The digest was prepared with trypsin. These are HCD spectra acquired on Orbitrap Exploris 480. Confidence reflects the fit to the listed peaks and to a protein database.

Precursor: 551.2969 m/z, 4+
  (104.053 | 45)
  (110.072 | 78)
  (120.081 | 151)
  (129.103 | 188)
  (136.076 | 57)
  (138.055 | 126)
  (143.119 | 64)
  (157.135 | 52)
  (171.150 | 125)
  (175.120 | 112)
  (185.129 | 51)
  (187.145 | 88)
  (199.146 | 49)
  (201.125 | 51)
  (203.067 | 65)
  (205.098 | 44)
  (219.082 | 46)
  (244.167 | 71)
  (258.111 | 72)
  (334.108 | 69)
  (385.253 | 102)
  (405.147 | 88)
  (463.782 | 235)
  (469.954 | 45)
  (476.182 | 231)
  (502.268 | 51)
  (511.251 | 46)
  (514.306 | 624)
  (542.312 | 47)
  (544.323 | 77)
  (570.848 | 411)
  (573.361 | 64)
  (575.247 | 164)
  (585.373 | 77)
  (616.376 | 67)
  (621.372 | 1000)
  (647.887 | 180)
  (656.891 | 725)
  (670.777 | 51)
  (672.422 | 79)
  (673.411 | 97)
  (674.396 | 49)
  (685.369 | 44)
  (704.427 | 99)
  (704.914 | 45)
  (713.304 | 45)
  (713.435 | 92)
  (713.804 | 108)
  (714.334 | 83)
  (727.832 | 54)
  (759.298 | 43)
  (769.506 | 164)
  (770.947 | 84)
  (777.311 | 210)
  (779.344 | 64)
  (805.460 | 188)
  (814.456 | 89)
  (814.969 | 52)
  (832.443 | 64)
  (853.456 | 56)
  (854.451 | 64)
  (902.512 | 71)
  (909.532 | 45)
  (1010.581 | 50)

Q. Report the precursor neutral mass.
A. Taking the proton mass 1.00728 off the m/z and then multiplying by 4 gives 2201.158 Da.

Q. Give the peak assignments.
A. 175.120 (y1+), 585.373 (y5+), 463.782 (y8++), 514.306 (y9++), 570.848 (y10++), 621.372 (y11++), 656.891 (y12++), 713.435 (y13++), 770.947 (y14++), 814.456 (y15++), 219.082 (b2+), 334.108 (b3+), 405.147 (b4+), 476.182 (b5+), 575.247 (b6+), 777.311 (b8+), 909.532 (y8-NH3+), 1010.581 (y9-NH3+), 647.887 (y12-H2O++), 704.427 (y13-H2O++), 704.914 (y13-NH3++), 805.460 (y15-H2O++), 511.251 (b6-CH4SO+), 759.298 (b8-H2O+), 157.135 (internal LA-CO), 185.129 (internal LA), 203.067 (internal SD), 258.111 (internal DAA), 104.053 (imm. M)

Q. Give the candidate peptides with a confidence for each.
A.
1. AM(ox)DAAVSDLATITGQRPVITR [99%]

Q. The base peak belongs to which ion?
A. m/z 621.372 corresponds to y11++, i.e. the last 11 residues (TITGQRPVITR), charge 2+.

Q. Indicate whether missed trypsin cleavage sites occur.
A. None present.